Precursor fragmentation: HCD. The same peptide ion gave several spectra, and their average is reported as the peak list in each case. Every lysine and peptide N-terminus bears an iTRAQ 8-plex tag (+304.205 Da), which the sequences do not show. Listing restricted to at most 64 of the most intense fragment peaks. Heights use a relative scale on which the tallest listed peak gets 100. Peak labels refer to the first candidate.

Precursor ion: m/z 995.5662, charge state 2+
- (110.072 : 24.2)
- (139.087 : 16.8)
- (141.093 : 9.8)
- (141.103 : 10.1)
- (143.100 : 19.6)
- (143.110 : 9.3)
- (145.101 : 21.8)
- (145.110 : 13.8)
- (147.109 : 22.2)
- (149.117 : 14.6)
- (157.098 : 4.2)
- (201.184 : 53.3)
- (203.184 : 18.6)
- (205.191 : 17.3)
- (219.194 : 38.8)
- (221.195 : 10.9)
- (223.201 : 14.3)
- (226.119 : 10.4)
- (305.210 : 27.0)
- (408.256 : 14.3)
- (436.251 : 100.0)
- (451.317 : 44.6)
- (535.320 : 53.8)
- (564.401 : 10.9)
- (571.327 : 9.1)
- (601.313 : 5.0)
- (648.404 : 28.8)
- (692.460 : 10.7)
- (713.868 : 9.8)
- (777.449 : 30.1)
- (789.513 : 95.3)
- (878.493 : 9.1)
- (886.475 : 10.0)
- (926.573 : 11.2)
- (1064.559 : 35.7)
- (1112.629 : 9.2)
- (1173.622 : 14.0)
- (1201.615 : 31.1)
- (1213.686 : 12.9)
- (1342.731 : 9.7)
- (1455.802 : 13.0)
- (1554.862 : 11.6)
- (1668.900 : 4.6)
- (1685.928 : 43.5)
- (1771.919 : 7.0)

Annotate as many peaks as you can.
110.07 = imm(H), 226.12 = int. PGA, 305.21 = cleaved tag, 408.26 = a1, 436.25 = b1, 451.32 = y1, 535.32 = b2, 564.40 = y2, 601.31 = b8 2+, 648.40 = b3, 692.46 = y4, 713.87 = b11 2+, 777.45 = b4, 789.51 = y5, 878.49 = b5, 926.57 = y6, 1064.56 = b7, 1112.63 = y8, 1173.62 = a8, 1201.62 = b8, 1213.69 = y9, 1342.73 = y10, 1455.80 = y11, 1554.86 = y12

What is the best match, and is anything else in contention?
MVLETGEHPGALK
Estimated probability: 99%

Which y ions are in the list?
y1, y2, y4, y5, y6, y8, y9, y10, y11 and y12.

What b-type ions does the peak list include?
b1, b2, b3, b4, b5, b7, b8 and b11.

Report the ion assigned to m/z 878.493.
Ion: b5. m/z: 878.493. Corresponds to the first 5 residues (MVLET), charge 1+.

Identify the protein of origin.
Pyrroline-5-carboxylate reductase (proC, P0A9L8), residues 214 to 226.